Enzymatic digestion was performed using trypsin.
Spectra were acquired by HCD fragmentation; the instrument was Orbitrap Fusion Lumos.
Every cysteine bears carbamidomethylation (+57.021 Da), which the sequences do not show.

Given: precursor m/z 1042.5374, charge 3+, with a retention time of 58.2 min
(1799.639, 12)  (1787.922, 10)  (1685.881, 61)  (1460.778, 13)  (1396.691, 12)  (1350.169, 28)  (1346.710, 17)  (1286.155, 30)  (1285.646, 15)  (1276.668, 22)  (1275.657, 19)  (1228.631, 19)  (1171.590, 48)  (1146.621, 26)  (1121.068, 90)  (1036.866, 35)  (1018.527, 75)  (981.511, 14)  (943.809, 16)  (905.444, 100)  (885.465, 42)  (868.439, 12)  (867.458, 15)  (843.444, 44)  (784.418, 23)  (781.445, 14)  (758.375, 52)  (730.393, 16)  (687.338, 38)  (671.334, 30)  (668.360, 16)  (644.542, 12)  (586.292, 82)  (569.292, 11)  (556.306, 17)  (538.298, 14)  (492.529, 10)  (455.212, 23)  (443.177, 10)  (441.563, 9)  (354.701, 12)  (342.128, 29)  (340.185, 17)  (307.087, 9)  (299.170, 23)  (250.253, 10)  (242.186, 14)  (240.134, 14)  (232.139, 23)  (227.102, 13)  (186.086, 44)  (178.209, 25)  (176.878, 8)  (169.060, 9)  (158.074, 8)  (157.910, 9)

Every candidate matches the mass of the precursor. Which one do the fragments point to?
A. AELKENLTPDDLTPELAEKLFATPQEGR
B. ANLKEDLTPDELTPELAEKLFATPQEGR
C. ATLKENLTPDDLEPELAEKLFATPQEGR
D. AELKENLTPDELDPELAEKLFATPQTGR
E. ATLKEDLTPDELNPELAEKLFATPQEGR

Answer: B (ANLKEDLTPDELTPELAEKLFATPQEGR). Ion types: b and y; matched: 12 for A, 22 for B, 12 for C, 2 for D and 12 for E.

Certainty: 99%
Interpreted peaks:
169.060  b2-NH3+
186.086  b2+
227.102  internal PE
232.139  y2+
242.186  internal LK
299.170  b3+
340.185  internal PEL
342.128  internal PDE
443.177  internal TPDE
455.212  internal PDEL
538.298  b5-H2O+
556.306  b5+
586.292  y5+
668.360  internal PELAEK
671.334  b6+
687.338  y6+
730.393  y13++
758.375  y7+
784.418  b7+
843.444  y15++
867.458  b8-H2O+
868.439  b8-NH3+
885.465  b8+
905.444  y8+
1018.527  y9+
1036.866  prec-NH3+++
1121.068  y20++
1146.621  y10+
1171.590  y21++
1275.657  y11+
1276.668  y11+ iso1
1285.646  y23++
1286.155  y23++ iso1
1346.710  y12+
1350.169  y24++
1685.881  y15+